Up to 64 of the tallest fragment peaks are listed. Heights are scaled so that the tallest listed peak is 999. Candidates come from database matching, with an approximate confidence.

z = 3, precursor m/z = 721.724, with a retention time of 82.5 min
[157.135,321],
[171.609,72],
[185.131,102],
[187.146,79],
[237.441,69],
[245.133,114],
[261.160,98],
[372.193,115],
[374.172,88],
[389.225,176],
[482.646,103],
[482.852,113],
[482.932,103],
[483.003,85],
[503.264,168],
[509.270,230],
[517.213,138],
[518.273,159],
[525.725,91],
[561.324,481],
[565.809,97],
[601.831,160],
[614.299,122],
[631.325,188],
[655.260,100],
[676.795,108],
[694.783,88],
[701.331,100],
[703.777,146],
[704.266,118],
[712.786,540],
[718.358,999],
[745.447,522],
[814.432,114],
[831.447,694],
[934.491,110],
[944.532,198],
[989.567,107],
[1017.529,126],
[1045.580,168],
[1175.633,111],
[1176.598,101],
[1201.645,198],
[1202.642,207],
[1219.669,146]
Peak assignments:
| m/z | ion |
|---|---|
| 261.160 | y3 |
| 503.264 | y5 |
| 631.325 | y6 |
| 718.358 | y7 |
| 831.447 | y8 |
| 944.532 | y9 |
| 1045.580 | y10 |
| 185.131 | b2 |
| 745.447 | b7 |
| 989.567 | b9 |
| 1219.669 | b11 |
| 372.193 | y4-NH3 |
| 614.299 | y6-NH3 |
| 701.331 | y7-NH3 |
| 1201.645 | b11-H2O |
| 1202.642 | b11-NH3 |
| 157.135 | a2 |
| 245.133 | PF internal |
| 561.324 | PGHLK[Formyl] internal |
Proposed peptide: ALPGHLK[Formyl]PFETLLSQNQGGK
Certainty: 90%
PTMs: formylation on K7 | Elemental formula: C97H155N27O29 | Theoretical neutral mass: 2162.1484 Da | Share of listed intensity explained: 60% | From protein: Glutathione S-transferase P (Gstp1, P04906) | Taxon: Rattus norvegicus | Measured neutral mass: 2162.150 Da

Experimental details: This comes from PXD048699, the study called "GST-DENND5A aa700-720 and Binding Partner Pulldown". Species sampled: Rattus norvegicus. Peptides were produced with trypsin as the protease. Spectra from Orbitrap Fusion.